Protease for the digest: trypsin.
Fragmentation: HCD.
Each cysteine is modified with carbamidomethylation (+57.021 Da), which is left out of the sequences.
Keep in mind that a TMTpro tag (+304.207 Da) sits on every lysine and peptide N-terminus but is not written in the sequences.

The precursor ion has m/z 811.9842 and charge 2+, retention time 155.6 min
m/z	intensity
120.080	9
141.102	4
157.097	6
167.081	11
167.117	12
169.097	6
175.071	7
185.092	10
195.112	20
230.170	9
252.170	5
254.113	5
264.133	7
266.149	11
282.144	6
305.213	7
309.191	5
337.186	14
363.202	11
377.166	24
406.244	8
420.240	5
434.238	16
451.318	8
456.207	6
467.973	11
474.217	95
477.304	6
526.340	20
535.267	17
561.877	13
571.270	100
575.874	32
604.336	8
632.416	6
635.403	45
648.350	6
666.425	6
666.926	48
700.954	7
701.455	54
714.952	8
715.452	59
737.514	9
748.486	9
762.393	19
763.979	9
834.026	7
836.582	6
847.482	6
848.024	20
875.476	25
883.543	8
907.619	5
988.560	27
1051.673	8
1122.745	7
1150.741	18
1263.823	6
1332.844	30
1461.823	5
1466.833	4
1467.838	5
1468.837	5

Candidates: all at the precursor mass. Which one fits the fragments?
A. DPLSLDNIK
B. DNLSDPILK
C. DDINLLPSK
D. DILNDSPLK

DDINLLPSK (C). Number of matched b and y ions: 2 for A, 2 for B, 9 for C and 4 for D.

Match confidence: secure
Matched peaks: intact tag at 305.21; b1 at 420.24; y1 at 451.32; b2 at 535.27; y3 at 635.40; b3 at 648.35; y4 at 748.49; b4 at 762.39; a5 at 847.48; b5 at 875.48; b6 at 988.56